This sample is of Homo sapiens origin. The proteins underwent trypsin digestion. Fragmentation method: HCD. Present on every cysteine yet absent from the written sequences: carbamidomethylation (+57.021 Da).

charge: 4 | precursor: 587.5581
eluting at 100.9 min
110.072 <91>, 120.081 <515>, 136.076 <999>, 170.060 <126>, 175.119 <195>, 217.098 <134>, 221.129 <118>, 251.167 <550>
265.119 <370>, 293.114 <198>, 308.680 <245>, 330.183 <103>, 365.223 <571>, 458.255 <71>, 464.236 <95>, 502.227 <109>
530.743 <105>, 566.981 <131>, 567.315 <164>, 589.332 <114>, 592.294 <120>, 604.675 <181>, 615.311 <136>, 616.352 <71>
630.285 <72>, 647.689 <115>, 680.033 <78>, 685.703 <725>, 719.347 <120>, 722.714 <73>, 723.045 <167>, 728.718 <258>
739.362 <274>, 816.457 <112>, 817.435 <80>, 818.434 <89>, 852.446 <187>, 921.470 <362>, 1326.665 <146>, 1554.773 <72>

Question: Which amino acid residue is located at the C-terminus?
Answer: The residue is arginine (R).

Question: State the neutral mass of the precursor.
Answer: M = (m/z − 1.00728) × 4 = 2346.203 Da.

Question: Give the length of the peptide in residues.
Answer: Number of residues: 20.

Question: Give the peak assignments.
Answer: {"175.119": "y1", "251.167": "y4²⁺", "616.352": "y5", "308.680": "y5²⁺", "365.223": "y6²⁺", "458.255": "y8²⁺", "566.981": "y15³⁺", "604.675": "y16³⁺", "647.689": "y17³⁺", "685.703": "y18³⁺", "728.718": "y19³⁺", "293.114": "b2", "265.119": "a2", "136.076": "immonium Y", "567.315": "y15³⁺ iso1"}

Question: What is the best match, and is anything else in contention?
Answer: {"YENELALRQSVEADIN[Deamidated]GLRR": 0.99}

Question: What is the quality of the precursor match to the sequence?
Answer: Using the theoretical m/z of 587.5555, one obtains an error of +4.5 ppm.

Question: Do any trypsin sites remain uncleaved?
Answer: 2 skipped, after R8 and R19.